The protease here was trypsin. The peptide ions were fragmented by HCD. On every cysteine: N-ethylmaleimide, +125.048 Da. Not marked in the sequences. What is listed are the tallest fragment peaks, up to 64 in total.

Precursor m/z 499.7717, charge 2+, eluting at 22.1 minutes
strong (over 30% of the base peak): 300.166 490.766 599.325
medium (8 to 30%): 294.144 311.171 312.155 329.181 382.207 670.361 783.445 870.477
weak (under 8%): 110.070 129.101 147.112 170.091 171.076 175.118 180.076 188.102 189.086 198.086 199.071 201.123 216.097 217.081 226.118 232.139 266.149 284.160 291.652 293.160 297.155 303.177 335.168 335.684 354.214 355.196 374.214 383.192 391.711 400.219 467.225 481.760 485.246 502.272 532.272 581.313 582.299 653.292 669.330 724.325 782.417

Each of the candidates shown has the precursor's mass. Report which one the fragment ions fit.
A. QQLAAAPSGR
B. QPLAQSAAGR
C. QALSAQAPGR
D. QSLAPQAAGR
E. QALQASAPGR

D, that is, QSLAPQAAGR.

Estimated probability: 0.99
Assignments: 599.325 y(6); 490.766 prec-H2O^2; 300.166 y(6)^2; 670.361 y(7); 783.445 y(8); 312.155 b(3)-NH3; 382.207 b(4)-H2O; 311.171 b(3)-H2O; 329.181 b(3); 870.477 y(9); 216.097 b(2); 198.086 b(2)-H2O; 374.214 y(4); 335.684 y(7)^2; 400.219 b(4); 383.192 b(4)-NH3; 502.272 y(5); 226.118 int. PQ; 188.102 a(2); 303.177 y(3); 291.652 y(6)-NH3^2; 232.139 y(2); 199.071 b(2)-NH3; 582.299 y(6)-NH3; 175.118 y(1); 297.155 int. APQ; 485.246 y(5)-NH3; 201.123 int. SL